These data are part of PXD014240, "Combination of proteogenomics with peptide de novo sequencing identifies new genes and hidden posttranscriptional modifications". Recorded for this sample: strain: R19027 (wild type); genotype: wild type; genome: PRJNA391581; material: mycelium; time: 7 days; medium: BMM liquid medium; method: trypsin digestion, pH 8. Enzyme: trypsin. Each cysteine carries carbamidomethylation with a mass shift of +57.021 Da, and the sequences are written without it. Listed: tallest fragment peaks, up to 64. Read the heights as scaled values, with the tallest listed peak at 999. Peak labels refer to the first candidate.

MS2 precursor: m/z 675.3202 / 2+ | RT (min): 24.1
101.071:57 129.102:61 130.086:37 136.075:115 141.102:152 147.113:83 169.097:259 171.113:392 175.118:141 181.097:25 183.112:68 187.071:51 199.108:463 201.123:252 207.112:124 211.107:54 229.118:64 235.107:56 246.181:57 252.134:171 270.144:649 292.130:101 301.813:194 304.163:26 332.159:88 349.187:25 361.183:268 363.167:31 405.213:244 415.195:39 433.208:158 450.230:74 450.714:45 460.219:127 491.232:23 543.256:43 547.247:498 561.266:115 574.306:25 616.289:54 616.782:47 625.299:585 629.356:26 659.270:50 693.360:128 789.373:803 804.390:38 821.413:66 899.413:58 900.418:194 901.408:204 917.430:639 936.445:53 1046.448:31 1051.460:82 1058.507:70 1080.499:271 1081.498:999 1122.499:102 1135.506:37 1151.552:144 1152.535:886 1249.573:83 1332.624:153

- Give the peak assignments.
  - 175.118: y1
- 304.163: y2
- 361.183: y3
- 547.247: y5
- 789.373: y7
- 917.430: y8
- 1080.499: y9
- 199.108: b2
- 270.144: b3
- 433.208: b4
- 561.266: b5
- 899.413: y8-H2O
- 616.289: y11-NH3^2
- 181.097: b2-H2O
- 252.134: b3-H2O
- 415.195: b4-H2O
- 543.256: b5-H2O
- 171.113: a2
- 405.213: a4
- 141.102: int. PA-CO
- 169.097: int. PA
- 187.071: int. EG
- 207.112: int. AY-CO
- 235.107: int. AY
- 292.130: int. YQ
- 332.159: int. PAY
- 363.167: int. AYQ
- 460.219: int. PAYQ
- 101.071: Q immonium
- 136.075: Y immonium

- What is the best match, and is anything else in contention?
    TPAYQLEGEGER: 99%

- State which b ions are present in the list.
  b2, b3, b4 and b5.

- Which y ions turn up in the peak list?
  y1, y2, y3, y5, y7, y8 and y9.

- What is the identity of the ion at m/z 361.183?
  m/z 361.183 is assigned as y3, that is, the last 3 residues (GER), charge 1+.